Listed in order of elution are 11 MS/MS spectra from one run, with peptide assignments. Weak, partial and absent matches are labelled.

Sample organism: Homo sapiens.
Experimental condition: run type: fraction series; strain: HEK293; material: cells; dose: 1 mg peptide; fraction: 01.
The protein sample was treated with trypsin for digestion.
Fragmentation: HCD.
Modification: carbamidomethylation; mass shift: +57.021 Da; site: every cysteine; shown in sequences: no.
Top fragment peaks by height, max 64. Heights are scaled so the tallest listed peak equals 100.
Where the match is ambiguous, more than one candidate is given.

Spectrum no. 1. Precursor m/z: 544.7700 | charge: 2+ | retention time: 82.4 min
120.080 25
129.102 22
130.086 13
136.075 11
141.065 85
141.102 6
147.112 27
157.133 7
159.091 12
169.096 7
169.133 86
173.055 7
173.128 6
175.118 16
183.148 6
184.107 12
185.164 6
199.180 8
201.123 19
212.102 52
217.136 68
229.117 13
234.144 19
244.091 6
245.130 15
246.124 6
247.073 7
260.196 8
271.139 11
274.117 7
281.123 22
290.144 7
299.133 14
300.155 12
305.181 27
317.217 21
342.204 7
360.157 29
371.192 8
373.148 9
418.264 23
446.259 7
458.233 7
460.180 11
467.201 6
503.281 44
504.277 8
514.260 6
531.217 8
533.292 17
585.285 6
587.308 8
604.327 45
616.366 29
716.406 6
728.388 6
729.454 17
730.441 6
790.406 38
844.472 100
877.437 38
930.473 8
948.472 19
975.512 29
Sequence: (carb)-PASWADIASK
Estimated confidence: 99%
Runners-up: n/a
Chemical formula: C48H73N13O16
Mass error: -4.0 ppm
Explained intensity: 44%
Labelled peaks:
120.080 25 ?
129.102 22 y1-18
130.086 13 y1-17
136.075 11 ?
141.065 85 b1
141.102 6 ?
147.112 27 y1
157.133 7 ?
159.091 12 W immonium
169.096 7 ?
169.133 86 ?
173.055 7 ?
173.128 6 ?
175.118 16 ?
183.148 6 ?
184.107 12 a2
185.164 6 ?
199.180 8 ?
201.123 19 ?
212.102 52 b2
217.136 68 ?
229.117 13 ?
234.144 19 y2
244.091 6 ?
245.130 15 ?
246.124 6 ?
247.073 7 ?
260.196 8 ?
271.139 11 a3
274.117 7 ?
281.123 22 b3-18
290.144 7 ?
299.133 14 b3
300.155 12 internal ADI
305.181 27 y3
317.217 21 ?
342.204 7 ?
360.157 29 ?
371.192 8 internal ADIA
373.148 9 internal WAD
418.264 23 y4
446.259 7 ?
458.233 7 ?
460.180 11 internal SWAD
467.201 6 b4-18
503.281 44 ?
504.277 8 ?
514.260 6 ?
531.217 8 ?
533.292 17 y5
585.285 6 ?
587.308 8 ?
604.327 45 y6
616.366 29 ?
716.406 6 ?
728.388 6 ?
729.454 17 ?
730.441 6 ?
790.406 38 y7
844.472 100 ?
877.437 38 y8
930.473 8 ?
948.472 19 y9
975.512 29 ?

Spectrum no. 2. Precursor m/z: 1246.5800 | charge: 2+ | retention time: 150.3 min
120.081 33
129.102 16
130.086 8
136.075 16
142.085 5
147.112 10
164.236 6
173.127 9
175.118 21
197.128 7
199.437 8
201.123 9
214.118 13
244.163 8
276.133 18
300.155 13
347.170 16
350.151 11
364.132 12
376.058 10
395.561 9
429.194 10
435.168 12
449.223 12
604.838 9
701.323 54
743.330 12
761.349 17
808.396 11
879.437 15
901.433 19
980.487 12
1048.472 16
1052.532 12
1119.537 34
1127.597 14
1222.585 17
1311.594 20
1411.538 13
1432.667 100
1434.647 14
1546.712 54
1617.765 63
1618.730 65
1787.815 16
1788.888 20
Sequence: AGFALDEGIANPTDAFTVFYSER selected as M+1
Estimated confidence: 55%
Runners-up: AGFALDEGIAN(deam)PTDAFTVFYSER (confidence 35%)
Labelled peaks under the best match:
120.081 33 F immonium
129.102 16 ?
130.086 8 ?
136.075 16 Y immonium
142.085 5 ?
147.112 10 ?
164.236 6 ?
173.127 9 internal TV-28
175.118 21 y1
197.128 7 ?
199.437 8 ?
201.123 9 internal TV
214.118 13 ?
244.163 8 ?
276.133 18 b3
300.155 13 internal ALD
347.170 16 b4
350.151 11 ?
364.132 12 ?
376.058 10 ?
395.561 9 ?
429.194 10 internal ALDE
435.168 12 ?
449.223 12 ?
604.838 9 ?
701.323 54 y5
743.330 12 b8-18
761.349 17 b8
808.396 11 ?
879.437 15 ?
901.433 19 y7
980.487 12 ?
1048.472 16 ?
1052.532 12 ?
1119.537 34 y9
1127.597 14 ?
1222.585 17 ?
1311.594 20 ?
1411.538 13 ?
1432.667 100 y12
1434.647 14 ?
1546.712 54 y13
1617.765 63 ?
1618.730 65 ?
1787.815 16 ?
1788.888 20 ?

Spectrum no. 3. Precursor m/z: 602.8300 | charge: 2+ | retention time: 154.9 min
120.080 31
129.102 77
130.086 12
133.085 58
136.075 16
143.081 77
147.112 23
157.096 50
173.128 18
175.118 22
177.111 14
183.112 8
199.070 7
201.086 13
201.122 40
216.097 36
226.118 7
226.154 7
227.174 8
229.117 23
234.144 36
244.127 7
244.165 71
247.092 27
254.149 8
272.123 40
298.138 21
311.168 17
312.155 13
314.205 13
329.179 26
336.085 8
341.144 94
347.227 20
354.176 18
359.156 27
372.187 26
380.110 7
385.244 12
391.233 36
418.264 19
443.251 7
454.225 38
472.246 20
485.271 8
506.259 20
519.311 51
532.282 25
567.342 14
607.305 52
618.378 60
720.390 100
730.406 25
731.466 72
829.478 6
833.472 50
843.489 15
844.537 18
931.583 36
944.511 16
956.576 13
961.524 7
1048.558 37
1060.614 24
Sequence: (carb)-LSQILTDFPK
Estimated confidence: 99%
Runners-up: n/a
Chemical formula: C55H89N13O17
Mass error: -3.7 ppm
Explained intensity: 39%
Labelled peaks:
120.080 31 F immonium
129.102 77 a1
130.086 12 y1-17
133.085 58 ?
136.075 16 ?
143.081 77 ?
147.112 23 y1
157.096 50 b1
173.128 18 ?
175.118 22 ?
177.111 14 ?
183.112 8 ?
199.070 7 ?
201.086 13 ?
201.122 40 ?
216.097 36 ?
226.118 7 b2-18
226.154 7 y2-18
227.174 8 ?
229.117 23 ?
234.144 36 ?
244.127 7 b2
244.165 71 y2
247.092 27 ?
254.149 8 ?
272.123 40 ?
298.138 21 ?
311.168 17 internal SQI-18
312.155 13 ?
314.205 13 ?
329.179 26 internal SQI
336.085 8 ?
341.144 94 ?
347.227 20 ?
354.176 18 b3-18
359.156 27 ?
372.187 26 b3
380.110 7 ?
385.244 12 ?
391.233 36 y3
418.264 19 ?
443.251 7 internal ILTD
454.225 38 ?
472.246 20 ?
485.271 8 b4
506.259 20 y4
519.311 51 ?
532.282 25 ?
567.342 14 ?
607.305 52 y5
618.378 60 ?
720.390 100 y6
730.406 25 ?
731.466 72 ?
829.478 6 ?
833.472 50 y7
843.489 15 ?
844.537 18 ?
931.583 36 ?
944.511 16 y8-17
956.576 13 ?
961.524 7 y8
1048.558 37 y9
1060.614 24 ?

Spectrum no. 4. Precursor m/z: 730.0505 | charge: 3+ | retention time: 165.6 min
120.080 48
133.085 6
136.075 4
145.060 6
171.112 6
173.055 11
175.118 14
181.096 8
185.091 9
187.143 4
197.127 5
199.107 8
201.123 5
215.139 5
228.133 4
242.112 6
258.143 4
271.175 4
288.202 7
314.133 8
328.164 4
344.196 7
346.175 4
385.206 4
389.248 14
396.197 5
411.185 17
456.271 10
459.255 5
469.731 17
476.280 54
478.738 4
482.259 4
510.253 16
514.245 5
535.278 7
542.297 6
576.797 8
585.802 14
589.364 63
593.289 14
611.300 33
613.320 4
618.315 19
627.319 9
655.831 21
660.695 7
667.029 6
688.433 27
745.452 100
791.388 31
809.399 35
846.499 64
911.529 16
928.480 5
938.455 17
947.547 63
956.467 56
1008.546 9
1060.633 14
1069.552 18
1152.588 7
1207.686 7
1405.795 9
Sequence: (carb)-EPPTDVTPTFLTTGVLSTLR
Estimated confidence: 99%
Runners-up: n/a
Chemical formula: C97H158N24O33
Mass error: -5.8 ppm
Explained intensity: 63%
Labelled peaks:
120.080 48 F immonium
133.085 6 ?
136.075 4 ?
145.060 6 a1
171.112 6 internal PT-28
173.055 11 b1
175.118 14 y1
181.096 8 internal PT-18
185.091 9 ?
187.143 4 internal LT-28
197.127 5 internal LT-18
199.107 8 internal PT
201.123 5 internal VT
215.139 5 internal LT
228.133 4 ?
242.112 6 a2
258.143 4 internal TGV
271.175 4 y2-17
288.202 7 y2
314.133 8 internal PTD
328.164 4 internal PTF-18
344.196 7 ?
346.175 4 internal PTF
385.206 4 ?
389.248 14 y3
396.197 5 ?
411.185 17 internal PPTD
456.271 10 ?
459.255 5 y4-17
469.731 17 ?
476.280 54 y4
478.738 4 ?
482.259 4 ?
510.253 16 internal PPTDV
514.245 5 internal PTDVT
535.278 7 ?
542.297 6 ?
576.797 8 ?
585.802 14 ?
589.364 63 y5
593.289 14 ?
611.300 33 internal PPTDVT
613.320 4 ?
618.315 19 ?
627.319 9 ?
655.831 21 ?
660.695 7 ?
667.029 6 ?
688.433 27 y6
745.452 100 y7
791.388 31 ?
809.399 35 ?
846.499 64 y8
911.529 16 ?
928.480 5 ?
938.455 17 ?
947.547 63 y9
956.467 56 ?
1008.546 9 y19^2
1060.633 14 y10
1069.552 18 ?
1152.588 7 ?
1207.686 7 ?
1405.795 9 y13

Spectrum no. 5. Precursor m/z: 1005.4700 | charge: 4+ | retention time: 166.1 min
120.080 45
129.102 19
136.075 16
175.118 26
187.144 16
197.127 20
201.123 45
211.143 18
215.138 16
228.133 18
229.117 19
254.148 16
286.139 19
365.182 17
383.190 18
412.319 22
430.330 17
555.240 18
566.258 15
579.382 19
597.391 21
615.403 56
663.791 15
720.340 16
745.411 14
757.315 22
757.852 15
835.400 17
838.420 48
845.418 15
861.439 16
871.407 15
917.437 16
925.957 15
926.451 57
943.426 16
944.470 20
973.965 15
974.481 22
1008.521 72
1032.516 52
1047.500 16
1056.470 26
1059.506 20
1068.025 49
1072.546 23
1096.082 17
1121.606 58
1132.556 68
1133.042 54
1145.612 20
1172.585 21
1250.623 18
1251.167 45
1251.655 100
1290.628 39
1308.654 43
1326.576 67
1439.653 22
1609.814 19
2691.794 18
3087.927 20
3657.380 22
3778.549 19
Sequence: DLGMMIHEQGDVIDSIEANVENAEVHVQQANQQLSR selected as M+1
Estimated confidence: 85%
Runners-up: DLGMMIHEQGDVIDSIEAN(deam)VENAEVHVQQANQQLSR (confidence 5%)
Chemical formula: C166H269N51O61S2
Explained intensity: 33%
Labelled peaks under the best match:
120.080 45 ?
129.102 19 ?
136.075 16 ?
175.118 26 y1
187.144 16 ?
197.127 20 ?
201.123 45 a2
211.143 18 ?
215.138 16 ?
228.133 18 ?
229.117 19 b2
254.148 16 ?
286.139 19 b3
365.182 17 ?
383.190 18 ?
412.319 22 ?
430.330 17 ?
555.240 18 ?
566.258 15 ?
579.382 19 ?
597.391 21 ?
615.403 56 ?
663.791 15 b12^2
720.340 16 b13^2
745.411 14 ?
757.315 22 ?
757.852 15 ?
835.400 17 ?
838.420 48 ?
845.418 15 ?
861.439 16 y15^2
871.407 15 ?
917.437 16 y16-17^2
925.957 15 y16^2
926.451 57 y16^2+i
943.426 16 ?
944.470 20 ?
973.965 15 ?
974.481 22 ?
1008.521 72 ?
1032.516 52 y18^2
1047.500 16 ?
1056.470 26 ?
1059.506 20 y19-17^2
1068.025 49 y19^2
1072.546 23 y9
1096.082 17 ?
1121.606 58 ?
1132.556 68 y20^2
1133.042 54 ?
1145.612 20 ?
1172.585 21 ?
1250.623 18 ?
1251.167 45 ?
1251.655 100 ?
1290.628 39 ?
1308.654 43 y11
1326.576 67 b12
1439.653 22 b13
1609.814 19 ?
2691.794 18 ?
3087.927 20 ?
3657.380 22 ?
3778.549 19 ?

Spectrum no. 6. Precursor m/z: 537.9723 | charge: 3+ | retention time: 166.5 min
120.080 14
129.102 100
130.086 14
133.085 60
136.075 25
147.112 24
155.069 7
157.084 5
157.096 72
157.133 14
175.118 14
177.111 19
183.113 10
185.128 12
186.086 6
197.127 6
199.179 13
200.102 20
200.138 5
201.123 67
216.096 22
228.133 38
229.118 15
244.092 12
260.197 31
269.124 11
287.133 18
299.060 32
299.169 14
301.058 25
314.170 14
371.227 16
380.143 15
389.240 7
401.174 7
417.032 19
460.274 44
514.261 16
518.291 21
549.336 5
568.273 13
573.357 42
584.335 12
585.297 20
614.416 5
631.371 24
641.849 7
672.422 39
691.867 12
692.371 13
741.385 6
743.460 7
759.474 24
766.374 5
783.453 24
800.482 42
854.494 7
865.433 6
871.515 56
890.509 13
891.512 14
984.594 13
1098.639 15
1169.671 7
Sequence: (carb)-LASQANIAQVLAELK
Estimated confidence: 99%
Runners-up: n/a
Chemical formula: C70H122N20O23
Mass error: -2.5 ppm
Explained intensity: 58%
Labelled peaks:
120.080 14 ?
129.102 100 a1
130.086 14 y1-17
133.085 60 ?
136.075 25 ?
147.112 24 y1
155.069 7 ?
157.084 5 ?
157.096 72 b1
157.133 14 internal IA-28
175.118 14 ?
177.111 19 ?
183.113 10 ?
185.128 12 internal IA
186.086 6 internal AN
197.127 6 ?
199.179 13 ?
200.102 20 internal QA
200.138 5 a2
201.123 67 ?
216.096 22 internal SQ
228.133 38 b2
229.118 15 ?
244.092 12 ?
260.197 31 y2
269.124 11 internal ASQ-18
287.133 18 internal ASQ
299.060 32 ?
299.169 14 internal ANI
301.058 25 ?
314.170 14 internal LAE
371.227 16 y3-18
380.143 15 ?
389.240 7 y3
401.174 7 internal SQAN
417.032 19 ?
460.274 44 y4
514.261 16 b5
518.291 21 ?
549.336 5 ?
568.273 13 ?
573.357 42 y5
584.335 12 ?
585.297 20 ?
614.416 5 ?
631.371 24 ?
641.849 7 ?
672.422 39 y6
691.867 12 ?
692.371 13 ?
741.385 6 b7
743.460 7 ?
759.474 24 ?
766.374 5 ?
783.453 24 y7-17
800.482 42 y7
854.494 7 y8-17
865.433 6 ?
871.515 56 y8
890.509 13 ?
891.512 14 ?
984.594 13 y9
1098.639 15 y10
1169.671 7 y11

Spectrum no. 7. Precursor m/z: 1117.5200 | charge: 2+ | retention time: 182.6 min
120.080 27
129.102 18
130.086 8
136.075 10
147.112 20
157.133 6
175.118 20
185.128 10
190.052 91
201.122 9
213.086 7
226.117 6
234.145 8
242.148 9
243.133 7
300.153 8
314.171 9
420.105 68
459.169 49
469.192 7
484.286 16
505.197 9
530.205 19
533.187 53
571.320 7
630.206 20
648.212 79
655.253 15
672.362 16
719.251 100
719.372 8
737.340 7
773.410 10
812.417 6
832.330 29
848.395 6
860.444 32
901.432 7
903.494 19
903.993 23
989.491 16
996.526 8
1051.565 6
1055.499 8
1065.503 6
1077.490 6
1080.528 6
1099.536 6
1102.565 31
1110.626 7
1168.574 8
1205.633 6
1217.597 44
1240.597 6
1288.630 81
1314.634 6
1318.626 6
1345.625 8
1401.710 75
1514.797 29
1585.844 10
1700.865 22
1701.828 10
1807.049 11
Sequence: (carb)-M(ox)DDLDALLADLESTTSHISK
Estimated confidence: 99%
Runners-up: n/a
Chemical formula: C92H152N24O38S
Mass error: -7.4 ppm
Explained intensity: 38%
Labelled peaks:
120.080 27 ?
129.102 18 y1-18
130.086 8 y1-17
136.075 10 ?
147.112 20 y1
157.133 6 ?
175.118 20 ?
185.128 10 ?
190.052 91 ?
201.122 9 ?
213.086 7 ?
226.117 6 ?
234.145 8 y2
242.148 9 ?
243.133 7 ?
300.153 8 internal LDA
314.171 9 ?
420.105 68 ?
459.169 49 internal DDLD
469.192 7 ?
484.286 16 y4
505.197 9 ?
530.205 19 ?
533.187 53 ?
571.320 7 y5
630.206 20 ?
648.212 79 ?
655.253 15 ?
672.362 16 y6
719.251 100 ?
719.372 8 ?
737.340 7 ?
773.410 10 y7
812.417 6 ?
832.330 29 ?
848.395 6 ?
860.444 32 y8
901.432 7 ?
903.494 19 ?
903.993 23 ?
989.491 16 y9
996.526 8 ?
1051.565 6 ?
1055.499 8 ?
1065.503 6 ?
1077.490 6 ?
1080.528 6 ?
1099.536 6 ?
1102.565 31 y10
1110.626 7 ?
1168.574 8 ?
1205.633 6 ?
1217.597 44 y11
1240.597 6 ?
1288.630 81 y12
1314.634 6 ?
1318.626 6 ?
1345.625 8 ?
1401.710 75 y13
1514.797 29 y14
1585.844 10 y15
1700.865 22 y16
1701.828 10 ?
1807.049 11 ?

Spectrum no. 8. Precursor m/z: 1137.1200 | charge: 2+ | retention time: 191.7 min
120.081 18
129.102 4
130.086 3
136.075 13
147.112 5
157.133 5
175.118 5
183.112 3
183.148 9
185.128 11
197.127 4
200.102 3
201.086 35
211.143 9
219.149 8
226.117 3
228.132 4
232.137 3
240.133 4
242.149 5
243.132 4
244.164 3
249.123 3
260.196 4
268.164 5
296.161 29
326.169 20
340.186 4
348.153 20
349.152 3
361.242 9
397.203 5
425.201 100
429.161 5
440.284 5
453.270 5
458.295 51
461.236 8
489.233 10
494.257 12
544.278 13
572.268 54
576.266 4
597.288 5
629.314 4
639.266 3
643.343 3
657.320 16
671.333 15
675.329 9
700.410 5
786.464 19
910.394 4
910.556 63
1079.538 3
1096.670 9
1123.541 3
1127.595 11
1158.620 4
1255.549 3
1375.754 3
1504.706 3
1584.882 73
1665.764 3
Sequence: Q(deam)LAEFVPLDYSVPIEIPTIK
Estimated confidence: 70%
Runners-up: QLAEFVPLDYSVPIEIPTIK selected as M+1 (confidence 20%)
Labelled peaks under the best match:
120.081 18 F immonium
129.102 4 y1-18
130.086 3 y1-17
136.075 13 Y immonium
147.112 5 y1
157.133 5 internal LA-28
175.118 5 ?
183.112 3 ?
183.148 9 internal PL-28
185.128 11 internal LA
197.127 4 internal VP
200.102 3 ?
201.086 35 internal AE
211.143 9 internal PL
219.149 8 ?
226.117 3 ?
228.132 4 ?
232.137 3 ?
240.133 4 ?
242.149 5 ?
243.132 4 b2
244.164 3 ?
249.123 3 ?
260.196 4 y2
268.164 5 ?
296.161 29 b3-18
326.169 20 internal PLD
340.186 4 internal PIE
348.153 20 internal AEF
349.152 3 ?
361.242 9 y3
397.203 5 ?
425.201 100 b4-18
429.161 5 ?
440.284 5 y4-18
453.270 5 internal PIEI
458.295 51 y4
461.236 8 internal LAEF
489.233 10 internal PLDY
494.257 12 ?
544.278 13 ?
572.268 54 b5-18
576.266 4 internal PLDYS
597.288 5 ?
629.314 4 ?
639.266 3 ?
643.343 3 ?
657.320 16 ?
671.333 15 b6-18
675.329 9 internal PLDYSV
700.410 5 y6
786.464 19 ?
910.394 4 ?
910.556 63 y8
1079.538 3 ?
1096.670 9 y10
1123.541 3 ?
1127.595 11 ?
1158.620 4 ?
1255.549 3 ?
1375.754 3 ?
1504.706 3 ?
1584.882 73 y14
1665.764 3 ?

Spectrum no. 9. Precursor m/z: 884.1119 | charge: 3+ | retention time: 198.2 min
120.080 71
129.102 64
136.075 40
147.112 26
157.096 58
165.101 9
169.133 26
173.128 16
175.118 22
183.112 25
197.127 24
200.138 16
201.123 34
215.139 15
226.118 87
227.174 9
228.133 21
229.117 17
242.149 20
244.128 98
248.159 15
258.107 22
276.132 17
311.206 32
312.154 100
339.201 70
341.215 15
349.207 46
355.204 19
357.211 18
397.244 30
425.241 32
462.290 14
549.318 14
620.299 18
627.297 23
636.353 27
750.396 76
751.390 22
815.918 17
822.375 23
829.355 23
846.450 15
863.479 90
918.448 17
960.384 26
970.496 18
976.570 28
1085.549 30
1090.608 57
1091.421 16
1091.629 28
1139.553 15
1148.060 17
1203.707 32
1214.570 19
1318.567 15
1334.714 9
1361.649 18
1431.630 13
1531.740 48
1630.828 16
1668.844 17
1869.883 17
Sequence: (carb)-ISIPVDISDSDMMLNIINSSITTK
Estimated confidence: 99%
Runners-up: n/a
Chemical formula: C112H192N28O41S2
Mass error: -3.9 ppm
Explained intensity: 62%
Labelled peaks:
120.080 71 ?
129.102 64 a1
136.075 40 ?
147.112 26 y1
157.096 58 b1
165.101 9 ?
169.133 26 internal PV-28
173.128 16 internal SI-28
175.118 22 ?
183.112 25 internal SI-18
197.127 24 internal PV
200.138 16 internal LN-28
201.123 34 internal SI
215.139 15 internal IT
226.118 87 b2-18
227.174 9 internal II
228.133 21 internal LN
229.117 17 internal DI
242.149 20 ?
244.128 98 b2
248.159 15 y2
258.107 22 ?
276.132 17 ?
311.206 32 ?
312.154 100 internal PVD
339.201 70 b3-18
341.215 15 internal LNI
349.207 46 y3
355.204 19 ?
357.211 18 b3
397.244 30 internal SIPV
425.241 32 ?
462.290 14 y4
549.318 14 y5
620.299 18 ?
627.297 23 internal PVDISD
636.353 27 y6
750.396 76 y7
751.390 22 ?
815.918 17 ?
822.375 23 ?
829.355 23 ?
846.450 15 y8-17
863.479 90 y8
918.448 17 ?
960.384 26 ?
970.496 18 ?
976.570 28 y9
1085.549 30 ?
1090.608 57 y10
1091.421 16 ?
1091.629 28 ?
1139.553 15 ?
1148.060 17 ?
1203.707 32 ?
1214.570 19 ?
1318.567 15 ?
1334.714 9 ?
1361.649 18 ?
1431.630 13 ?
1531.740 48 ?
1630.828 16 ?
1668.844 17 ?
1869.883 17 y17

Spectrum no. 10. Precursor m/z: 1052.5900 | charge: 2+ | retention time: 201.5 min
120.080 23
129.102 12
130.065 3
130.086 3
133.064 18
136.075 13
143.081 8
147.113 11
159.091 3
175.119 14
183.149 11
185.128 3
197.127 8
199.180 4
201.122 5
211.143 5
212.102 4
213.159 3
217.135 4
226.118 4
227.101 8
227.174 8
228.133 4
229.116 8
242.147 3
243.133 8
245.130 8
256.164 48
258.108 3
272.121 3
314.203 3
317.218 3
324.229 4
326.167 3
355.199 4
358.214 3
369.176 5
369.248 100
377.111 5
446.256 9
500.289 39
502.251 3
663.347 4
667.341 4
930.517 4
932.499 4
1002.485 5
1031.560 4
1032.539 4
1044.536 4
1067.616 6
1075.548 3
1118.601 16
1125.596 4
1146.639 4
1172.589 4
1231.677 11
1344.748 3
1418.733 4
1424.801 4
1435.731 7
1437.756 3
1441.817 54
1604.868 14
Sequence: (carb)-VLLMYPILSTGNTVIEAVK
Estimated confidence: 99%
Runners-up: n/a
Chemical formula: C96H162N22O28S
Mass error: +0.2 ppm
Explained intensity: 69%
Labelled peaks:
120.080 23 ?
129.102 12 y1-18
130.065 3 ?
130.086 3 y1-17
133.064 18 ?
136.075 13 Y immonium
143.081 8 b1
147.113 11 y1
159.091 3 ?
175.119 14 ?
183.149 11 internal PI-28
185.128 3 ?
197.127 8 ?
199.180 4 internal LL-28
201.122 5 internal LS
211.143 5 internal PI
212.102 4 ?
213.159 3 internal VI
217.135 4 internal LM-28
226.118 4 ?
227.101 8 ?
227.174 8 internal LL
228.133 4 ?
229.116 8 ?
242.147 3 ?
243.133 8 internal IE
245.130 8 internal LM
256.164 48 b2
258.108 3 ?
272.121 3 ?
314.203 3 ?
317.218 3 y3
324.229 4 internal PIL
326.167 3 ?
355.199 4 ?
358.214 3 internal LLM
369.176 5 ?
369.248 100 b3
377.111 5 ?
446.256 9 y4
500.289 39 b4
502.251 3 ?
663.347 4 b5
667.341 4 ?
930.517 4 y9
932.499 4 ?
1002.485 5 ?
1031.560 4 y10
1032.539 4 ?
1044.536 4 ?
1067.616 6 ?
1075.548 3 ?
1118.601 16 y11
1125.596 4 ?
1146.639 4 ?
1172.589 4 ?
1231.677 11 b11
1344.748 3 y13
1418.733 4 ?
1424.801 4 y14-17
1435.731 7 ?
1437.756 3 ?
1441.817 54 y14
1604.868 14 y15

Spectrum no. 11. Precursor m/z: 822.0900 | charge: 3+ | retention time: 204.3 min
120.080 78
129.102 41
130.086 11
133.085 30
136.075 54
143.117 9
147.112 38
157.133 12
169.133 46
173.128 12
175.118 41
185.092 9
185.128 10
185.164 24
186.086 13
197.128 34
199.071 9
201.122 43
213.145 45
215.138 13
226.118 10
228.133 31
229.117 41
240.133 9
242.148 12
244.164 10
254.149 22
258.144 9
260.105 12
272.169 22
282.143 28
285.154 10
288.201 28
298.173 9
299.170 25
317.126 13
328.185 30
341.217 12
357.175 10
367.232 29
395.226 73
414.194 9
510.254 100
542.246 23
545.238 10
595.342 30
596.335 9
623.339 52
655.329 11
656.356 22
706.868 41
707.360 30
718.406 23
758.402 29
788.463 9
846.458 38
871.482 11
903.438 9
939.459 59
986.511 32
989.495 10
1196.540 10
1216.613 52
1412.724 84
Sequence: (pyro)-QAVIDLMQGIPVTEDLYSIFTK
Estimated confidence: 99%
Runners-up: n/a
Chemical formula: C113H178N24O35S
Mass error: -5.1 ppm
Explained intensity: 68%
Labelled peaks:
120.080 78 F immonium
129.102 41 y1-18
130.086 11 y1-17
133.085 30 ?
136.075 54 Y immonium
143.117 9 ?
147.112 38 y1
157.133 12 ?
169.133 46 internal PV-28
173.128 12 internal VT-28
175.118 41 ?
185.092 9 ?
185.128 10 ?
185.164 24 ?
186.086 13 internal QG
197.128 34 internal PV
199.071 9 ?
201.122 43 internal VT
213.145 45 ?
215.138 13 ?
226.118 10 ?
228.133 31 ?
229.117 41 internal ID
240.133 9 ?
242.148 12 ?
244.164 10 ?
254.149 22 a3
258.144 9 ?
260.105 12 internal MQ
272.169 22 ?
282.143 28 b3
285.154 10 ?
288.201 28 ?
298.173 9 y5^2
299.170 25 internal QGI
317.126 13 internal MQG
328.185 30 internal VID
341.217 12 ?
357.175 10 ?
367.232 29 a4
395.226 73 b4
414.194 9 ?
510.254 100 b5
542.246 23 internal PVTED
545.238 10 ?
595.342 30 y5
596.335 9 ?
623.339 52 b6
655.329 11 internal PVTEDL
656.356 22 ?
706.868 41 y12^2
707.360 30 ?
718.406 23 ?
758.402 29 y6
788.463 9 ?
846.458 38 ?
871.482 11 y7
903.438 9 ?
939.459 59 b9
986.511 32 y8
989.495 10 ?
1196.540 10 ?
1216.613 52 y10
1412.724 84 y12